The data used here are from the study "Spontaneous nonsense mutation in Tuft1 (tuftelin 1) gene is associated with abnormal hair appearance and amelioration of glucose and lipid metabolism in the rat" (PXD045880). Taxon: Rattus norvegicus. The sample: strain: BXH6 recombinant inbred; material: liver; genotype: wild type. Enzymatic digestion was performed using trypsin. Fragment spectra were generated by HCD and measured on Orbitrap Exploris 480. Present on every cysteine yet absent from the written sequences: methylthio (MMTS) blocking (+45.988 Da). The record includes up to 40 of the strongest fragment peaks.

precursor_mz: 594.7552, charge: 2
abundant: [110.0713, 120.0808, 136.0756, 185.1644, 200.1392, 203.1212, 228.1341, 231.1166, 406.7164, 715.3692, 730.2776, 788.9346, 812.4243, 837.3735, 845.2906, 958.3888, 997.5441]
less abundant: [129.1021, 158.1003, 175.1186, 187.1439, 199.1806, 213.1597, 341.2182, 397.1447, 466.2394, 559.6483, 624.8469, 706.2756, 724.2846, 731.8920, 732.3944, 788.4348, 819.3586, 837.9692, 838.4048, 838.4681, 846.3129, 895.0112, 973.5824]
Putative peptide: MVLDWCYGR
ID confidence: 0.98
Mods: only the fixed ones | Chemical formula: C52H77N13O13S3 | Error: +2.7 ppm | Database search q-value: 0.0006 | Species: Rattus norvegicus | Neutral mass: 1187.496 Da | Stretches of unproven order: M1-V2, L3-D4, W5-G8
Peak annotations: 136.0756 is imm(Y), 175.1186 is y1, 203.1212 is a2, 231.1166 is b2, 730.2776 is y5, 958.3888 is y7